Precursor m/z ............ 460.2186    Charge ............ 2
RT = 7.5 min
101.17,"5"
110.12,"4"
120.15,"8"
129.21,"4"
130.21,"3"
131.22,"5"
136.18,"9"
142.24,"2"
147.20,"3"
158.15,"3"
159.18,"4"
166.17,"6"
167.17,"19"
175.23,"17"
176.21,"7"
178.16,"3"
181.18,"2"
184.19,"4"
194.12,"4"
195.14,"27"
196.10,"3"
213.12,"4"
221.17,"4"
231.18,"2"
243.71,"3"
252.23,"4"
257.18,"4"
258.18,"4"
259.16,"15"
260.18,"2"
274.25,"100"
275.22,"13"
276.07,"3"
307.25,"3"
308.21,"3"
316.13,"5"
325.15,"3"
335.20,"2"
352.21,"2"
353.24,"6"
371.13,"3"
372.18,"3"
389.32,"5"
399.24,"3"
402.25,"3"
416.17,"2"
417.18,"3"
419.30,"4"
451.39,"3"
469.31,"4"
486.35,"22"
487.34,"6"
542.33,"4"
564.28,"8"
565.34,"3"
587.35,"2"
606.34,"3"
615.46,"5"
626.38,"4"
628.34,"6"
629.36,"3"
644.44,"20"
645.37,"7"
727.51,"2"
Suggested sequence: QM[+15.9949]GTPDVR
Match probability: 0.99
Runners-up: nothing close
Chemical formula: C36H62N12O14S
Calculated mass: 918.4229 Da
Explained intensity: 48%
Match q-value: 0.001
Protein match: Large ribosomal subunit protein eL31 (413875, A0A7M7GB39)
Protein positions: 52-59
Taxon: Apis mellifera
Peaks accounted for: 274.25 [y2], 486.35 [y4], 644.44 [y6], 175.23 [y1], 259.16 [b2-NH3], 645.37 [y6 iso1], 487.34 [y4 iso1], 628.34 [b6-H2O], 316.13 [b3-NH3], 101.17 [a1], 389.32 [y3], 626.38 [y6-H2O], 469.31 [y4-NH3], 158.15 [y1-NH3], 587.35 [y5]

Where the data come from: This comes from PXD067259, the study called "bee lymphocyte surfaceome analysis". The material is from Apis mellifera. The digestion used trypsin. For these measurements the instrument was Orbitrap Exploris 240 and fragmentation was done by HCD. Fragment m/z values are accurate only to about 0.5.